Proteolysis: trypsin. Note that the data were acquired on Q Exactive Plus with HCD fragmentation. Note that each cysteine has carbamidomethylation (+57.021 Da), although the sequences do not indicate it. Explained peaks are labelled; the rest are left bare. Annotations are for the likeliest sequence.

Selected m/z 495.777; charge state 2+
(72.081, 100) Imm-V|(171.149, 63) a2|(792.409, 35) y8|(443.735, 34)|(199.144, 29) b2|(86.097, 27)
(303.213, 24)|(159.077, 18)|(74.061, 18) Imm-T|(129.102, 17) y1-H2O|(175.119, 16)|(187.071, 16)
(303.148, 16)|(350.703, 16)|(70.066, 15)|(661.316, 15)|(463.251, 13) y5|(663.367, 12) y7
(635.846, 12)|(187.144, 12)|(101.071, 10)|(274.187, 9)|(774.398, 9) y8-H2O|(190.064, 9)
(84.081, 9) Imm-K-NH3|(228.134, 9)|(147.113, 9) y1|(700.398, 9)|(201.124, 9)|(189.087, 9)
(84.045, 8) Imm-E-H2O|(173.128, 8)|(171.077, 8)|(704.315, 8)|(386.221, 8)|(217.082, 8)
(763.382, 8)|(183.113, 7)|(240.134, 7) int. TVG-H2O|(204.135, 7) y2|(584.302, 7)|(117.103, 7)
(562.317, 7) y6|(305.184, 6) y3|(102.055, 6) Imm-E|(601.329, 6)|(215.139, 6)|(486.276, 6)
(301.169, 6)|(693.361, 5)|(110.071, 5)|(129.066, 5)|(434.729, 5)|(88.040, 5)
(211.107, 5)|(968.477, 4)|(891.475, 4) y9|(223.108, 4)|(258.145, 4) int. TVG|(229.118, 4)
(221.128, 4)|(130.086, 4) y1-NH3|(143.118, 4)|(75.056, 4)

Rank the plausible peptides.
#1 VVETVGTTGK (prob. 99%)

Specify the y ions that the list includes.
y1, y2, y3, y5, y6, y7, y8 and y9.

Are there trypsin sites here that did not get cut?
It has none.

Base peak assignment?
m/z: 72.081 | Ion: Imm-V | Description: the immonium ion of valine

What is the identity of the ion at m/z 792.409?
m/z: 792.409 | Ion: y8 | Description: the last 8 residues (ETVGTTGK), charge 1+